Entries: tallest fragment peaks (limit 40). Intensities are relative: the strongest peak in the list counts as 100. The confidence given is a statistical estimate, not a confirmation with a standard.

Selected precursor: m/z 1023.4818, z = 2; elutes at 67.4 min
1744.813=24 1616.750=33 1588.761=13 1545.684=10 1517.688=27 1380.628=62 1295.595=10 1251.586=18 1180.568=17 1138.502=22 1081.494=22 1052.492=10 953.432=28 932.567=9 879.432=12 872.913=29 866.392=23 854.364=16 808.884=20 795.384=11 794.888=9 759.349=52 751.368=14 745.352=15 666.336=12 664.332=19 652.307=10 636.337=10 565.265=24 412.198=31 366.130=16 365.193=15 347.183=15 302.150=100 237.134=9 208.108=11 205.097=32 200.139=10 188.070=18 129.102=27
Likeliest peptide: KASYDVSDSGQLEHVQPW
Est. probability: 0.99
Alternatives: none close
Mods: none
Calculated mass: 2044.9490 Da
Backbone bonds with an ion: 13 of 17
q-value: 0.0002
Organism: Homo sapiens
Order taken from the database: K1-A2, S3-D5, G10-Q11
Peak annotations: 200.139 -> b2+; 205.097 -> y1+; 237.134 -> internal HV; 302.150 -> y2+; 365.193 -> internal HVQ; 366.130 -> internal SYD; 412.198 -> y3-H2O+; 565.265 -> b5+; 636.337 -> a6+; 664.332 -> b6+; 666.336 -> y5+; 751.368 -> b7+; 759.349 -> b14++; 795.384 -> y6+; 808.884 -> b15++; 866.392 -> b8+; 872.913 -> b16++; 953.432 -> b9+; 1138.502 -> b11+; 1180.568 -> y10+; 1251.586 -> b12+; 1295.595 -> y11+; 1380.628 -> b13+; 1517.688 -> b14+; 1588.761 -> a15+; 1616.750 -> b15+; 1744.813 -> b16+

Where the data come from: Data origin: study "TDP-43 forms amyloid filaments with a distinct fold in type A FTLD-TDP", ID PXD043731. The sample under study is from Homo sapiens. The proteins had been digested by chymotrypsin. These are HCD spectra acquired on Orbitrap Eclipse.